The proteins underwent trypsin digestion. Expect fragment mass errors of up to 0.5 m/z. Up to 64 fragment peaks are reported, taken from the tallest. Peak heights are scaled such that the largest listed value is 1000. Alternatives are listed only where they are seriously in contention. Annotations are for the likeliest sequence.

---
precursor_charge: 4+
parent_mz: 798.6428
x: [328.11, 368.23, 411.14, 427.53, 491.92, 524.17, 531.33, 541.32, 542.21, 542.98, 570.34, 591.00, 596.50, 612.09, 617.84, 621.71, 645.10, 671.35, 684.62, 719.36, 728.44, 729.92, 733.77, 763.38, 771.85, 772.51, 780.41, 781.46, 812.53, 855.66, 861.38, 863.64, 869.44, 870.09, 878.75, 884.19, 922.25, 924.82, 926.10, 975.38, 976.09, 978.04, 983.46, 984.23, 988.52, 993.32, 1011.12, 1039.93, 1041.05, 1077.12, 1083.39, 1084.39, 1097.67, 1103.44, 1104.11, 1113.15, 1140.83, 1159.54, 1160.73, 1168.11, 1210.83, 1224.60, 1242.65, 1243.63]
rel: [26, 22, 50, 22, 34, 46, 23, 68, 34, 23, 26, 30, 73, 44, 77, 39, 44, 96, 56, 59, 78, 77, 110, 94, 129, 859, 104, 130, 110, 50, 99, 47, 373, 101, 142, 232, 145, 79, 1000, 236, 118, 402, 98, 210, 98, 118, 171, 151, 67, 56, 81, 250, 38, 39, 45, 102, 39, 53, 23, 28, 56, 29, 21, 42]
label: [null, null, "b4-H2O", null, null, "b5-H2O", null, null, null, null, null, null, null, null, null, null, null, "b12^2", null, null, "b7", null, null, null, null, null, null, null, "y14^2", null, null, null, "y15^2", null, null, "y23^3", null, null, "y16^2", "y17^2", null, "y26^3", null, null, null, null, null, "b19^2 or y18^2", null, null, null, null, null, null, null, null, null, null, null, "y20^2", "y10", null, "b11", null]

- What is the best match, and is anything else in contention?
  EMPALGEEEQQVINGEQVPELMTHLFSK(+8.01) (0.99)